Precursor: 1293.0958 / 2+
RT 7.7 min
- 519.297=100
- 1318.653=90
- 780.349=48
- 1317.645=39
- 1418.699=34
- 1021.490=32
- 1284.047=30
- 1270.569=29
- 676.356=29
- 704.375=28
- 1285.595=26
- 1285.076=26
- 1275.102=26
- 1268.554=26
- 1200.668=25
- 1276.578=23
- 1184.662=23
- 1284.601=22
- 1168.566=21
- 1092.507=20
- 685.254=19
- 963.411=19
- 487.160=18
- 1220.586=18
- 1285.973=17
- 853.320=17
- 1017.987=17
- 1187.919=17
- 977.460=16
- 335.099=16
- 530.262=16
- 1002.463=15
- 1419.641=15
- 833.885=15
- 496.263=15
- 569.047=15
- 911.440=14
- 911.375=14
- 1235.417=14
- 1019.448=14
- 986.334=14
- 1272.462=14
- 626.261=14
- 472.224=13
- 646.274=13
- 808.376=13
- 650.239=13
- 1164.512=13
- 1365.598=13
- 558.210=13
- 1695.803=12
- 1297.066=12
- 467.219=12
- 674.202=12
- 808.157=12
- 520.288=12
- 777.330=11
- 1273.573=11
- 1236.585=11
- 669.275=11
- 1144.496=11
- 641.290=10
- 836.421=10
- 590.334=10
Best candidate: SYTSNNLGGSWTPQATSENAPFAGK
How sure: 90%
Also possible: none
Monoisotopic mass: 2584.1830 Da
Share of listed intensity explained: 31%
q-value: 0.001
Residues whose order the peaks leave open: S1-L7, G8-W11, Q14-A15, T16-E18, P21-K25
Peak annotations:
m/z 519.297: y(5)
m/z 590.334: y(6)
m/z 650.239: b(6)-NH3
m/z 704.375: y(7)
m/z 780.349: b(7)
m/z 963.411: b(10)-H2O
m/z 1021.490: y(10)
m/z 1220.586: y(12)
m/z 1268.554: b(12)
m/z 1284.601: precursor-NH3 2+
m/z 1317.645: y(13)
m/z 1365.598: b(13)
m/z 1418.699: y(14)

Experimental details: The material is from Chaetomium globosum. Recorded for this sample: material: secretome; medium: Mandels medium with 10 g/L arabinoxylan; extract: streptavidin bead pull-down, tryptic digest. Peptides were generated by digestion with trypsin. These spectra were measured on timsTOF HT.